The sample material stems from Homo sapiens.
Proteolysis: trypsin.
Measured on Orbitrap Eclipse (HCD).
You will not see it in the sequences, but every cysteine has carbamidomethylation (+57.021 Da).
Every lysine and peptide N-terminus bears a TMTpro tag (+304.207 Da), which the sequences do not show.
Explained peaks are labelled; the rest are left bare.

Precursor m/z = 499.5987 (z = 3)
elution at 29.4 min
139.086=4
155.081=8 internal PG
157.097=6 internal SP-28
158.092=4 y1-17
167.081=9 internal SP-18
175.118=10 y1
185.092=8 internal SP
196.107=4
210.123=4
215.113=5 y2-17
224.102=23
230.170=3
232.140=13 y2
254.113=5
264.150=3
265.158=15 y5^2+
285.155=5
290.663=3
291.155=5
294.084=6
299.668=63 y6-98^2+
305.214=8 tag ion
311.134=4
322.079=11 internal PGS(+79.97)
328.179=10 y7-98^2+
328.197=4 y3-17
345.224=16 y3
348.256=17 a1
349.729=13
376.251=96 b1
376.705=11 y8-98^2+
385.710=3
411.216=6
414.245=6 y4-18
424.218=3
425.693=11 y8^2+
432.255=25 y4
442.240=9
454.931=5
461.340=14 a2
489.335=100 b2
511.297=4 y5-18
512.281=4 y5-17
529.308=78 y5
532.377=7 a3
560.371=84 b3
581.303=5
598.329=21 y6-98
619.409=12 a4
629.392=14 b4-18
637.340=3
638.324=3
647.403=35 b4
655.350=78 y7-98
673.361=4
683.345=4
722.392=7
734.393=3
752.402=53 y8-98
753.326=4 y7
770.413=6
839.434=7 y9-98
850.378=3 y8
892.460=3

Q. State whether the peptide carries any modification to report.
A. Yes, report phosphorylation on S7.

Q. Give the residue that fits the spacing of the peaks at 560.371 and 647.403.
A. The gap is 87.032, which matches serine (S), residue mass 87.032.

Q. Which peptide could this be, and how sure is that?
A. AIASPGS(+79.97)PSLGR - very high

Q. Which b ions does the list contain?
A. b1, b2, b3 and b4.